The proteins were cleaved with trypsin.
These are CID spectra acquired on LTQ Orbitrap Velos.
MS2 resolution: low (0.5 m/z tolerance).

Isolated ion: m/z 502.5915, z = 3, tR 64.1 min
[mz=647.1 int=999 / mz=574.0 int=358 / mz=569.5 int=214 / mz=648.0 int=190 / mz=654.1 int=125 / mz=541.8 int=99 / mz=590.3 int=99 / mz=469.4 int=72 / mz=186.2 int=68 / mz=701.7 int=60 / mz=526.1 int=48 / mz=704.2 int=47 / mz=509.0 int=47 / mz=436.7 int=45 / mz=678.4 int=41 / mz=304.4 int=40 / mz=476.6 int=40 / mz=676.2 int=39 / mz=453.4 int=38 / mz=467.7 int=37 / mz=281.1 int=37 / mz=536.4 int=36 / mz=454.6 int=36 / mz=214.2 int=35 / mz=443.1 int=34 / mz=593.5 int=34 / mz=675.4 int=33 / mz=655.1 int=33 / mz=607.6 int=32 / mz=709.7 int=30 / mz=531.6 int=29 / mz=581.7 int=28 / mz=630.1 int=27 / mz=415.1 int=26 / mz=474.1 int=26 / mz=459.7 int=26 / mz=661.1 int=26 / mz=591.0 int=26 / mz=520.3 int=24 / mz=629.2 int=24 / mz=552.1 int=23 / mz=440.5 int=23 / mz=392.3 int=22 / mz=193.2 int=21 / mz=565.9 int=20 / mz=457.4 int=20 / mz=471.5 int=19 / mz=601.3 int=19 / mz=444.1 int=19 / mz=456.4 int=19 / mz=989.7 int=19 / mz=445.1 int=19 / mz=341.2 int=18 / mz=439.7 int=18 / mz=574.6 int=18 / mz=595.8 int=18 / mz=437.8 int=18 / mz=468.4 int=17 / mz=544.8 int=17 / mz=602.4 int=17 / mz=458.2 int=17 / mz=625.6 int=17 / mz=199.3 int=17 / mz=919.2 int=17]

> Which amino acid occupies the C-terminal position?
Arginine [R].

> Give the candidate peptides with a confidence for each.
NVLEVKGFEADER
Estimated confidence: good

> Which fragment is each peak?
186.2: a2, 214.2: b2, 509.0: b9^2, 590.3: y10^2, 647.1: y11^2

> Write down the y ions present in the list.
y10 and y11.

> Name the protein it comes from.
CBS domain-containing protein (FQA18_03875, A0A558GDP7), residues 356 to 368 (shared; other genes: 1).

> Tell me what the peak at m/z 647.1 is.
The ion at m/z 647.1 is y11^2, corresponding to the last 11 residues (LEVKGFEADER), charge 2+.

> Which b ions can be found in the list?
b2 and b9.